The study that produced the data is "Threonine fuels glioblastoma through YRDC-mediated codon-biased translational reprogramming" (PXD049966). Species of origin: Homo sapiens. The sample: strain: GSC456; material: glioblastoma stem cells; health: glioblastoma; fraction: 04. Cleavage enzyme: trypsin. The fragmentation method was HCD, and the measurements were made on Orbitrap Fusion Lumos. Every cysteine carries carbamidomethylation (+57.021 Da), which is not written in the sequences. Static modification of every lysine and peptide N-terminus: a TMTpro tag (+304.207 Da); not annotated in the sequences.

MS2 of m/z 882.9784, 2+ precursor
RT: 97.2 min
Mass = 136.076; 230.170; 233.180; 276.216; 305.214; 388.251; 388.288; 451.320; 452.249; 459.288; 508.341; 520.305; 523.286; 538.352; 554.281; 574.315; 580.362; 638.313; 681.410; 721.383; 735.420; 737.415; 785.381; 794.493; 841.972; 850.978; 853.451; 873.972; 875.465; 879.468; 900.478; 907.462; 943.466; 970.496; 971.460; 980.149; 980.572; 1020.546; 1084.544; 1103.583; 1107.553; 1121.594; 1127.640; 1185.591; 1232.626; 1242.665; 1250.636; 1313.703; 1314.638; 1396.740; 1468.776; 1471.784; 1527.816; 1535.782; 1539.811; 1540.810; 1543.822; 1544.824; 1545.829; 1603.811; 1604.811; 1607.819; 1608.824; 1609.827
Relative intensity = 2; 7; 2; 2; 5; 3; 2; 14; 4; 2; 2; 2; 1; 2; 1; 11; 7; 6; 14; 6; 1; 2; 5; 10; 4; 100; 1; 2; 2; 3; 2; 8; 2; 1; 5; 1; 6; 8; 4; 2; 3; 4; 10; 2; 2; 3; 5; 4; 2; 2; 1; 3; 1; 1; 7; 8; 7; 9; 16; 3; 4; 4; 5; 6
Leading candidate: M(+15.99)ADFWLTEK - confident
Modified residues: oxidation on M1; Molecular formula: C69[13C]14H127N13[15N]4O22S; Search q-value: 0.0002; Protein: Large ribosomal subunit protein bL17m (MRPL17, Q9NRX2); Precursor neutral mass: 1763.942 Da; Order taken from the database: none
Fragment assignments:
305.214 whole tag
451.320 y1
452.249 b1
459.288 b2-CH4SO
523.286 b2
574.315 b3-CH4SO
580.362 y2
638.313 b3
681.410 y3
721.383 b4-CH4SO
785.381 b4
794.493 y4
850.978 precursor-CH4SO^2+
873.972 precursor-H2O^2+
907.462 b5-CH4SO
943.466 a5
971.460 b5
980.572 y5
1020.546 b6-CH4SO
1084.544 b6
1121.594 b7-CH4SO
1127.640 y6
1185.591 b7
1242.665 y7
1250.636 b8-CH4SO
1313.703 y8
1314.638 b8